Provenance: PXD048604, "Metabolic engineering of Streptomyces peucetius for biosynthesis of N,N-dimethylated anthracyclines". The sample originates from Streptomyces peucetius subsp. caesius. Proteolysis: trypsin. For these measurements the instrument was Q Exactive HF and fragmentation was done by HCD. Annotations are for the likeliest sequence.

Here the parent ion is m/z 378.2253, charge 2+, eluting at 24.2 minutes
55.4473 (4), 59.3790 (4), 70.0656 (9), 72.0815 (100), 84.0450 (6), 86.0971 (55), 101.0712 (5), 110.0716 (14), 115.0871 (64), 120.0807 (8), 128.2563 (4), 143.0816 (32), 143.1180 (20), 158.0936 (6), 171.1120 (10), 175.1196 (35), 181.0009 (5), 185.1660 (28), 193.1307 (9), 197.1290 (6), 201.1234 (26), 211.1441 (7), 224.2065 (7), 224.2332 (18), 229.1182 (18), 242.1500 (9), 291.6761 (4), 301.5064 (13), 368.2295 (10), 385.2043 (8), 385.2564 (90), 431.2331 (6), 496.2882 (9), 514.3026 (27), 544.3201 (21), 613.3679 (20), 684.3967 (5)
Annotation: 175.1196 = y1, 385.2564 = y3, 514.3026 = y4, 613.3679 = y5, 143.0816 = b2, 242.1500 = b3, 158.0936 = y1-NH3, 368.2295 = y3-NH3, 496.2882 = y4-H2O, 115.0871 = a2, 143.1180 = internal AV-CO, 171.1120 = internal AV, 201.1234 = internal VE-CO, 211.1441 = internal PL, 229.1182 = internal VE, 70.0656 = imm. P, 72.0815 = imm. V, 84.0450 = imm. E-H2O, 86.0971 = imm. L/I
Peptide matches:
1) AAVEPLR, confident
Calculated mass: 754.4337 Da; Precursor error: +3.1 ppm; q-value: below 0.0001; Source protein: Chaperonin GroEL (groL, A0ABY6IDB0); Residues: 446-452